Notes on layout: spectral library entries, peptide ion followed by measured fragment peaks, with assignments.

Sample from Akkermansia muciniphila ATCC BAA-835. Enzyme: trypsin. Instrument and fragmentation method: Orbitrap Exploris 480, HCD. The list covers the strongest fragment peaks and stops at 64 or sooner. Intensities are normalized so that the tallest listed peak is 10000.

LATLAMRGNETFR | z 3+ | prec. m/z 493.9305
101.07 <116>
110.07 <282>
120.08 <413> = imm. F
129.10 <750>
136.08 <222>
157.13 <2400> = a2
158.09 <114> = y1-NH3
169.13 <138>
173.09 <186> = internal AT
175.12 <706> = y1
185.13 <1776> = b2
187.14 <1229> = internal TL-CO
197.13 <228> = internal TL-H2O
215.14 <377> = internal TL
240.17 <118>
268.17 <443> = b3-H2O
286.18 <476> = b3
305.16 <143> = y2-NH3
353.26 <112>
423.24 <468> = y3
440.22 <143> = y7++
450.23 <475>
473.58 <149>
473.91 <174>
497.24 <120> = y8-NH3++
504.76 <192>
505.75 <894> = y8++
532.26 <117> = y9-H2O++
532.75 <230> = y9-NH3++
541.26 <5132> = y9++
557.65 <116>
562.28 <225>
573.32 <106>
589.30 <156> = y10-NH3++
597.81 <2910> = y10++
626.32 <767>
627.80 <191>
631.31 <162>
639.33 <332> = y11-H2O++
639.82 <424> = y11-NH3++
644.33 <150> = b12-H2O++
648.33 <10000> = y11++
653.32 <804>
657.39 <124>
659.29 <116>
661.84 <125>
662.34 <136>
663.32 <444>
666.32 <227> = y5
674.84 <2003> = y12-H2O++
683.85 <5454> = y12++
711.40 <216>
723.34 <621> = y6
745.46 <120>
779.91 <145>
837.42 <274>
862.42 <303> = y7-NH3
873.42 <247>
874.46 <176>
974.47 <129>
993.46 <313> = y8-NH3
1064.49 <526> = y9-NH3
1093.54 <110>
1121.54 <156>
Estimated probability: 99%

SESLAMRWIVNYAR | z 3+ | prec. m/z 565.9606
102.05 <208> = imm. E
126.05 <641>
129.10 <221>
130.06 <156>
136.08 <151> = imm. Y
144.07 <158>
154.05 <647>
159.09 <168> = imm. W
171.08 <712>
172.06 <111>
173.13 <402> = internal SL-CO
175.12 <567> = y1
189.09 <2927> = a2
199.07 <146> = b2-H2O
201.12 <237> = internal SL
217.08 <2087> = b2
272.16 <118> = internal SLA
286.10 <557> = b3-H2O
304.11 <564> = b3
371.19 <125>
399.19 <102> = b4-H2O
409.22 <201> = y3
506.24 <117> = y4-NH3
523.26 <848> = y4
539.30 <272> = y8++
559.30 <184>
604.82 <1055> = y9++
622.33 <1178> = y5
631.83 <134> = y10-NH3++
640.34 <3484> = y10++
654.36 <322>
696.88 <1907> = y11++
718.40 <171>
731.39 <317> = y12-H2O++
731.89 <371> = y12-NH3++
735.41 <293> = y6
740.40 <10000> = y12++
745.39 <168>
775.38 <216> = b7
795.92 <425> = y13-H2O++
804.92 <414> = y13++
858.46 <141>
859.45 <149>
921.49 <477> = y7
957.53 <115>
961.45 <204> = b8
1060.56 <142> = y8-NH3
1071.58 <147>
1074.55 <109> = b9
1262.64 <117> = y10-NH3
1305.68 <131>
Estimated probability: 99%

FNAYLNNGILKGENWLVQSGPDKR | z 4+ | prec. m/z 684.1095
101.07 <736> = imm. Q
110.07 <682>
120.08 <10000> = imm. F
129.10 <8886>
130.06 <791>
136.08 <2699> = imm. Y
158.09 <577> = y1-NH3
159.09 <2213> = imm. W
175.12 <1604> = y1
183.15 <1261>
197.17 <726>
207.11 <917> = internal AY-CO
217.10 <1954>
228.17 <1034>
234.12 <789> = a2
235.11 <840> = internal AY
245.09 <1584> = b2-NH3
249.16 <709>
262.12 <4703> = b2
288.14 <707>
303.21 <3086> = y2
333.16 <1873> = b3
349.15 <701> = internal NAY
385.69 <647> = y7-NH3++
428.29 <885>
443.74 <721> = y8++
451.20 <2812>
513.37 <1161>
541.37 <1837>
572.32 <1628> = y5
606.33 <560>
659.35 <3253> = y6
674.95 <766>
675.45 <1068>
709.04 <1090> = y19+++
728.36 <648>
743.38 <1228> = y13++
746.74 <1815> = y20+++
769.41 <801>
770.38 <1000> = y7-NH3
787.41 <4734> = y7
801.10 <909> = y21+++
801.42 <1390>
807.42 <824> = y14++
824.78 <1065> = y22+++
825.52 <5452>
826.52 <9531>
863.96 <1395> = y15++
886.48 <4039> = y8
938.61 <1522>
939.61 <3697>
940.64 <839>
949.02 <770> = y17++
949.52 <1106> = y17++ M+1
999.56 <926> = y9
1006.04 <1056> = y18++
1052.70 <1211>
1054.55 <767> = y19-NH3++
1063.07 <1518> = y19++
1119.60 <755> = y20++
1138.72 <1652>
1139.72 <8412>
1238.79 <2387>
1239.82 <810>
Estimated probability: 99%

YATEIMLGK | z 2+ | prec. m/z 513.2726
103.27 <152>
110.07 <343>
115.09 <384>
120.08 <2406>
120.09 <142>
129.10 <656> = y1-H2O
130.09 <157> = y1-NH3
136.08 <4773> = imm. Y
136.09 <163>
143.08 <151>
147.11 <358> = y1
173.09 <141>
175.12 <1174>
177.10 <166>
183.15 <5083>
185.09 <131>
204.13 <815> = y2
205.10 <270>
207.11 <2627> = a2
211.14 <2240>
218.15 <170>
231.10 <388>
233.17 <190>
235.11 <1089> = b2
249.13 <147>
273.12 <216>
277.12 <168>
317.22 <890> = y3
344.18 <616> = internal TEI
346.14 <135>
358.21 <377>
422.74 <298> = y8-H2O++
448.26 <867> = y4
453.21 <193>
475.22 <376> = internal TEIM
487.26 <192>
504.27 <368> = p-H2O++
504.76 <138> = p-NH3++
511.18 <129>
515.33 <177>
517.81 <151>
540.24 <2042>
546.27 <186>
561.34 <828> = y5
574.36 <158>
622.38 <216>
622.88 <396>
651.27 <504>
669.28 <2059>
690.39 <756> = y6
698.33 <139>
791.43 <2712> = y7
799.34 <138>
816.35 <10000>
817.35 <191>
844.47 <527> = y8-H2O
862.47 <1244> = y8
885.50 <871>
911.43 <134>
920.54 <306>
921.56 <166>
929.44 <4146>
929.67 <156>
1033.61 <140>
Estimated probability: 99%

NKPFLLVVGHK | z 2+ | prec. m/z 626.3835
101.07 <332>
104.05 <209>
110.07 <964> = imm. H
112.18 <328>
115.09 <371>
120.08 <963> = imm. F
129.10 <5308> = y1-H2O
136.08 <269>
143.08 <343>
147.11 <309> = y1
157.13 <283>
165.10 <295>
175.12 <231>
184.11 <1350>
185.13 <544>
195.09 <170> = internal GH
198.12 <914>
208.11 <178>
209.09 <3345>
217.13 <425> = internal PF-CO
225.13 <512> = b2-H2O
226.12 <3044> = b2-NH3
243.15 <1084> = b2
245.13 <519> = internal PF
262.15 <677>
266.16 <180> = y2-H2O
276.13 <778>
284.17 <331> = y2
332.20 <167>
341.19 <726> = y3
347.17 <282>
349.23 <192>
358.21 <620> = internal PFL
440.26 <1083> = y4
446.24 <202>
451.72 <184>
460.26 <233>
471.30 <583> = internal PFLL
505.31 <1187> = y9++
535.25 <341>
539.33 <726> = y5
569.36 <355> = y10++
570.37 <740> = internal PFLLV
574.35 <359>
617.88 <360>
622.28 <850>
652.41 <914> = y6
669.44 <440> = internal PFLLVV
693.32 <2418>
726.46 <337>
765.50 <981> = y7
792.39 <1749>
835.52 <298>
863.52 <575>
881.53 <363>
903.42 <286>
912.57 <889> = y8
920.45 <681>
991.61 <645>
1009.22 <195>
1009.37 <224>
1009.62 <10000> = y9
1067.51 <451>
1138.55 <252>
Estimated probability: 99%